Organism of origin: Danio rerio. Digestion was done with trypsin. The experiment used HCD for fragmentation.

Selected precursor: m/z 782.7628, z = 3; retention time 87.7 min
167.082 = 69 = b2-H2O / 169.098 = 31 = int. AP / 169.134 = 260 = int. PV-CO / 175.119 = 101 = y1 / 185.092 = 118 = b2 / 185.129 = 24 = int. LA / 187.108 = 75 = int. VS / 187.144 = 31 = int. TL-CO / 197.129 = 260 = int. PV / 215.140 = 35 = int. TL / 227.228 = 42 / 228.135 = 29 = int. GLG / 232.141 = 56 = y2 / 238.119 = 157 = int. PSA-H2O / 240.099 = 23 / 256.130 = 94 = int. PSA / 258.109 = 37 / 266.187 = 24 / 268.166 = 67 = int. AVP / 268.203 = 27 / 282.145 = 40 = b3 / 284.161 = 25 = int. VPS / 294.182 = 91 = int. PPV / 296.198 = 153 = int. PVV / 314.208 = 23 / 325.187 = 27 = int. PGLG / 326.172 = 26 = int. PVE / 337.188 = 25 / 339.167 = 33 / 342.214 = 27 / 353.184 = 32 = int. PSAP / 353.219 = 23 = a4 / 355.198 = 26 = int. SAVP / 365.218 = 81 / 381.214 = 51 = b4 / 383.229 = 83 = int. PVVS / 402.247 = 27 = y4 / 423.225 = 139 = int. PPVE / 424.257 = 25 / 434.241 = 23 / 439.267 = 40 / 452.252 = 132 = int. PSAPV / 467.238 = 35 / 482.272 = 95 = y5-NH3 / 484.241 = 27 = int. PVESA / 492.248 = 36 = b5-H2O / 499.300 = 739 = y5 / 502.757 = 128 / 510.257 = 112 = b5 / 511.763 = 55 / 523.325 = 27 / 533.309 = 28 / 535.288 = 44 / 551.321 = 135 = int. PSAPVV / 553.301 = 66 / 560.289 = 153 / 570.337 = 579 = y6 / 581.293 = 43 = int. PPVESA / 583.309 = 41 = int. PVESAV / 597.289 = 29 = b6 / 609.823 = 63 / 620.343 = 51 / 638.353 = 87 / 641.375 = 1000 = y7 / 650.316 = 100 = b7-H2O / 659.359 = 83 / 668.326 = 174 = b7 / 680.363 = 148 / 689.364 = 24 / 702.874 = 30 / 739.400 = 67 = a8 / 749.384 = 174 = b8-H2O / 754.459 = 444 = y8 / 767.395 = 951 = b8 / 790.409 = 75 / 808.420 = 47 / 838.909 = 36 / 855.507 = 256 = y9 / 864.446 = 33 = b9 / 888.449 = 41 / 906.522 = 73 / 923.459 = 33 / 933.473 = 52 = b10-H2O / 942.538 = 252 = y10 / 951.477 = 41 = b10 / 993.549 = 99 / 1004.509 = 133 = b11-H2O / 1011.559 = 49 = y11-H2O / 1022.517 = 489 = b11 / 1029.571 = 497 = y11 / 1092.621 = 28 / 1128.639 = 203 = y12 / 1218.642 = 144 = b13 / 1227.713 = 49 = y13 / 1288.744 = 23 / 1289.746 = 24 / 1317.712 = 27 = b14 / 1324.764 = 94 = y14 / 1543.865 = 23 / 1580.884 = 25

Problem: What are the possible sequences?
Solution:
- SPPVESAVPSAPVVSSTLAAPGLGR - 95%

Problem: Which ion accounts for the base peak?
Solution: The peak at m/z 641.375 is y7: the last 7 residues (AAPGLGR), charge 1+.